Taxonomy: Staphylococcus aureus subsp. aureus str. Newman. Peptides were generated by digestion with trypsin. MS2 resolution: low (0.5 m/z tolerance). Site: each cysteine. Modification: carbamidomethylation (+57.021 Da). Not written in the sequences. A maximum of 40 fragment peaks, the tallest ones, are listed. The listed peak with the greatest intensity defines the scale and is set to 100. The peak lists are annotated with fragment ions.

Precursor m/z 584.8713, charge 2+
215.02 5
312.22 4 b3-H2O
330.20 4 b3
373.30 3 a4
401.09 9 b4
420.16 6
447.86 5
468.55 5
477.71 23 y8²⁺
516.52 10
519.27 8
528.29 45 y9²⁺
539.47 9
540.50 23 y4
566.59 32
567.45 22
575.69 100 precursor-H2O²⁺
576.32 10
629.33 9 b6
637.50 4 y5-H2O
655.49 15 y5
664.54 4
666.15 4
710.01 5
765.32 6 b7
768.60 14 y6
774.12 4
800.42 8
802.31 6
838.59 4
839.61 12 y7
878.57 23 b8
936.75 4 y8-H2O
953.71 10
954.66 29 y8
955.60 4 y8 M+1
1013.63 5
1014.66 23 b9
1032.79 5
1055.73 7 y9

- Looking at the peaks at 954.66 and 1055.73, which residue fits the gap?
  The spacing comes out at 101.07. That corresponds to threonine (T), residue mass 101.05.

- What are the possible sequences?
  ITDAIDK[Label:13C(6)15N(2)]LK[Label:13C(6)15N(2)]K[Label:13C(6)15N(2)]
Reliability: secure, 99%